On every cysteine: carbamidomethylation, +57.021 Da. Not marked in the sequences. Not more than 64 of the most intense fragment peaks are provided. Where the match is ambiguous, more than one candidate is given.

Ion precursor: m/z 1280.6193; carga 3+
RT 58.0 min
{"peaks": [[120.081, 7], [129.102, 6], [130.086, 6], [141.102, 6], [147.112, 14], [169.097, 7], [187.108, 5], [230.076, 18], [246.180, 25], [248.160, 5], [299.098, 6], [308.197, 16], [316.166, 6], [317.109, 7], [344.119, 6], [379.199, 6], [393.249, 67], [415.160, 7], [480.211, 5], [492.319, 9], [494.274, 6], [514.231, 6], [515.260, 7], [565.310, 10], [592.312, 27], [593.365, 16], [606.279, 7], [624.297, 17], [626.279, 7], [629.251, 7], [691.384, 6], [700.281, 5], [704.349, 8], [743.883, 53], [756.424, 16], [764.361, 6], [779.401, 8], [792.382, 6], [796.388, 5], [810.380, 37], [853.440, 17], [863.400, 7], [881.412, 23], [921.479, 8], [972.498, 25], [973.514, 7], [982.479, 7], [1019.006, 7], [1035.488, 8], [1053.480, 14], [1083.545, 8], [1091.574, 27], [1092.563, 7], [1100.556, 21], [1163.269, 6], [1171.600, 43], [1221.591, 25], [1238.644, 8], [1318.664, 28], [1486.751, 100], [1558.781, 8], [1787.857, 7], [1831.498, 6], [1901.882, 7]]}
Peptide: DGGSPPLWATASVSVEVADVNDN(deam)APAFAQSEYTVFVK, probability 45%; else DGGSPPLWATASVSVEVADVNDNAPAFAQSEYTVFVK via the M+1 peak, probability 40%; else DGGSPPLWATASVSVEVADVN(deam)DNAPAFAQSEYTVFVK, probability 15%
Protein match: Protocadherin alpha-10 (PCDHA10, Q9Y5I2)
Position in protein: 428-464
Precursor neutral mass: 3838.836 Da
Peaks accounted for for the leading candidate:
120.081	imm(F)
129.102	y1-H2O
130.086	y1-NH3
141.102	internal-AP-CO
147.112	y1
169.097	internal-AP
187.108	internal-SV
230.076	b3
246.180	y2
299.098	b4-H2O
308.197	internal-PPL
316.166	internal-PAF
317.109	b4
393.249	y3
492.319	y4
494.274	internal-PPLW
515.260	internal-PAFAQ
565.310	internal-PPLWA
593.365	y5
606.279	b7-H2O
624.297	b7
743.883	y13 2+
756.424	y6
779.401	y14 2+
810.380	b8
863.400	b9-H2O
881.412	b9
972.498	y8
982.479	b10
1035.488	b11-H2O
1053.480	b11
1083.545	y9-NH3
1100.556	y9
1171.600	y10
1221.591	b13-H2O
1318.664	y11
1486.751	y13
1787.857	y16
1901.882	y17

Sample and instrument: The analysed material came from Homo sapiens. Proteolysis was carried out with trypsin. Fragmentation technique: HCD.